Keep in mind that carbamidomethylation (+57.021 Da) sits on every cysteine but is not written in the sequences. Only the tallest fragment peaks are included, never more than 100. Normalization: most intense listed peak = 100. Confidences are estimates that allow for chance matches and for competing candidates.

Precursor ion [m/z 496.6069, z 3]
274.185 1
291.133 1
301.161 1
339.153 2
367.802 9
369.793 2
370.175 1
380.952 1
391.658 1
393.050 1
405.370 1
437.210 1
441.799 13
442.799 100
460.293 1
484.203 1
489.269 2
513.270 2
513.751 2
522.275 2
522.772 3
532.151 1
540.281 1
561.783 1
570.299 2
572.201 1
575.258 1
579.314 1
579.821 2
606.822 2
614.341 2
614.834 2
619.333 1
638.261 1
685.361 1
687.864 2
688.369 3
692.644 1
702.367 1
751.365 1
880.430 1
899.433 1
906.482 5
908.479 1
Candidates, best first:
#1 LFALHGFQNVSVR | 90%
Modified residues: none | Chemical formula: C69H106N20O17 | Backbone bonds with an ion: 6 of 12 | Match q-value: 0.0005 | Precursor neutral mass: 1486.799 Da | Residues the ladder does not order: A3-L4, G6-N9, V10-S11, V12-R13
Explained peaks: {"y2": 274.19, "y4": 460.29, "y8": 906.48, "y9++": 522.28, "y11++": 614.34, "y12++": 687.86, "y6-NH3": 685.36, "y9-H2O++": 513.27, "y9-NH3++": 513.75, "y10-NH3++": 570.30, "y12++ isotope": 688.37}

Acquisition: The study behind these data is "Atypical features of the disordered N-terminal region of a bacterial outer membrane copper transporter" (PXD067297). The material is from Caulobacter vibrioides NA1000. Experimental condition: strain: NA1000; medium: PYE. Digestion of the proteins employed trypsin. The data come from timsTOF Pro.